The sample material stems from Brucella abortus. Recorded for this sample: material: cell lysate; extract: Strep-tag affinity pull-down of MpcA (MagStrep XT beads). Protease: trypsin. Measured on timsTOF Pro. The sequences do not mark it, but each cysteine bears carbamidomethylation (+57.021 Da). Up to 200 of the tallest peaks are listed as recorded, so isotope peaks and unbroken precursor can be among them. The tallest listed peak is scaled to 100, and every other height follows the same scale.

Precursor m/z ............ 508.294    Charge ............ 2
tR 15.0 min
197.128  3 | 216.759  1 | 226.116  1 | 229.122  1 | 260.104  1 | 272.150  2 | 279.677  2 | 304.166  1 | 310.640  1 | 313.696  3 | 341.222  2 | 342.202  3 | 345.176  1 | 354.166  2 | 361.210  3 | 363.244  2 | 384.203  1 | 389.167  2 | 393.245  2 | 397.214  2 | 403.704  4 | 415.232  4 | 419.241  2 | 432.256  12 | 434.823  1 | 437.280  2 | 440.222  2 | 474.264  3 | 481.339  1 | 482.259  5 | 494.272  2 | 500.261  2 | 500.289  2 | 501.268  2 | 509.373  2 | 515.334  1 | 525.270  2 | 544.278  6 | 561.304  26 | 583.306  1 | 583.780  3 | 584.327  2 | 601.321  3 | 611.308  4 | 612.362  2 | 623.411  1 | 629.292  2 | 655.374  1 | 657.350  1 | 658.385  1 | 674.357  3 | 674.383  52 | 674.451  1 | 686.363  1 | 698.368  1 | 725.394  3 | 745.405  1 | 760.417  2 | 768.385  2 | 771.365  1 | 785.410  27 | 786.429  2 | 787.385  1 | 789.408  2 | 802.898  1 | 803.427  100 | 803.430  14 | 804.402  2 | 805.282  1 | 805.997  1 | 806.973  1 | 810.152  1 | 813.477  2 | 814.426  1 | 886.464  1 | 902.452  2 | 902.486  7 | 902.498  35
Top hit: LVELEKER [almost certain]
Elemental formula: C44H78N12O15; Calculated monoisotopic mass: 1014.5710 Da; Matched intensity: 67%; Bond coverage: 6 of 7; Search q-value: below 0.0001; Organism: Brucella abortus; Precursor neutral mass: 1014.573 Da; Residues whose order the peaks leave open: E7-R8
Marked peaks: 272.150 (y4-H2O(2+)) | 304.166 (y2) | 342.202 (b3) | 415.232 (y3-NH3) | 432.256 (y3) | 437.280 (b4-H2O) | 544.278 (y4-NH3) | 561.304 (y4) | 584.327 (b5) | 657.350 (y5-NH3) | 674.383 (y5) | 785.410 (y6-H2O) | 803.427 (y6) | 902.498 (y7)